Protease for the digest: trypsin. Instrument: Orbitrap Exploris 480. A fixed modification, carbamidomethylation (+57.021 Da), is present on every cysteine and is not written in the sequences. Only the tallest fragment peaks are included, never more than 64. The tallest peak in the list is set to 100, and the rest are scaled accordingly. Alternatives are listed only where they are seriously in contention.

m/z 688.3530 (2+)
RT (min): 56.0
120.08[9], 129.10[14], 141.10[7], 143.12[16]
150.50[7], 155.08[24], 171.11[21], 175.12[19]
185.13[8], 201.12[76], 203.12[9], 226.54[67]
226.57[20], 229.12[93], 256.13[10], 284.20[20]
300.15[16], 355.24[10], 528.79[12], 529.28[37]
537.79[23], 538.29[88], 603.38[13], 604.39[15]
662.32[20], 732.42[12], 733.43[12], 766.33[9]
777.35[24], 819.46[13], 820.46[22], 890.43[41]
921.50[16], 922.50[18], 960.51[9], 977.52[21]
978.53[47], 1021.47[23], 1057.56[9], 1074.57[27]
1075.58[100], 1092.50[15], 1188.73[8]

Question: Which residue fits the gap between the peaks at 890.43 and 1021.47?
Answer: Spacing 131.04 -> methionine (M), residue mass 131.04.

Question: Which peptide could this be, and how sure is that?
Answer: AVLAMLDGNAGSTR 0.99

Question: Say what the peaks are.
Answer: y9 = 890.43, y8 = 777.35, y10 = 1021.47, b2 = 171.11, y7 = 662.32, b3 = 284.20, y1 = 175.12, a2 = 143.12, y11 = 1092.50, b4 = 355.24
Likely also present: DLAPGTSETITLR, 2+, precursor 687.37. Ions: b2 = 229.12, b3 = 300.15, y5 = 603.38, y6 = 732.42, y7 = 819.46, y9 = 977.52, y10 = 1074.57